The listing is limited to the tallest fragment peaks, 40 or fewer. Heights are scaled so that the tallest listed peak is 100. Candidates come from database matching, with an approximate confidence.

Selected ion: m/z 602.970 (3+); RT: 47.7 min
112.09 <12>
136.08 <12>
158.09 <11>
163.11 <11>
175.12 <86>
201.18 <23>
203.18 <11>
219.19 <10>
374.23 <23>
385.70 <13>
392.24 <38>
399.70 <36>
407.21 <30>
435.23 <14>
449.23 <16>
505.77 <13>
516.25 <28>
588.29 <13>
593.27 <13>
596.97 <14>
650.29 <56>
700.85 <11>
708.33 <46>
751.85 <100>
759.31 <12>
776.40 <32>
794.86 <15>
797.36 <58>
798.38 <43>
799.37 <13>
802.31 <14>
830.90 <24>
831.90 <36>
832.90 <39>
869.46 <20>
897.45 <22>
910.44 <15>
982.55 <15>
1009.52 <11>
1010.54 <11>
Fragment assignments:
y1 +R 175.12
y3 +TM 407.21
y5 +GE 593.27
y6 +G 650.29
y7 +F 797.36
y8 +I 910.44
y9 +V 1009.52
y13^2 708.33
b1 +[+304.2054]-S 392.24
b6 897.45
b7 +I 1010.54
y1-17 158.09
a6 869.46
a7 982.55
precursor-18^3 596.97
Imm-R-17 112.09
Top hit: [+304.2054]-SPTGEVIFGGETMR + a sodium ion in place of a proton (+21.982 Da) (site open)
Estimated confidence: very likely
Observed mass: 1805.888 Da

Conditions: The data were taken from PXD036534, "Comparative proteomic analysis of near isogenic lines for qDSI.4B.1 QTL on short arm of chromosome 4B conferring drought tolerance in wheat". This sample is of Triticum aestivum origin. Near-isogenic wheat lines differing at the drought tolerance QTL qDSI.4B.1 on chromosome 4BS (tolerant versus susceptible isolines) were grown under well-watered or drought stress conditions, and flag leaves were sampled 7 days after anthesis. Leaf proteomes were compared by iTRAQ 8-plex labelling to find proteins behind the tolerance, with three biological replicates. Sample conditions: strain: near-isogenic line pair qDSI.4B.1-8; material: flag leaf; time: 7 days after anthesis; fraction: 8. Proteins were cut into peptides with trypsin. Mass spectrometer: Q Exactive HF.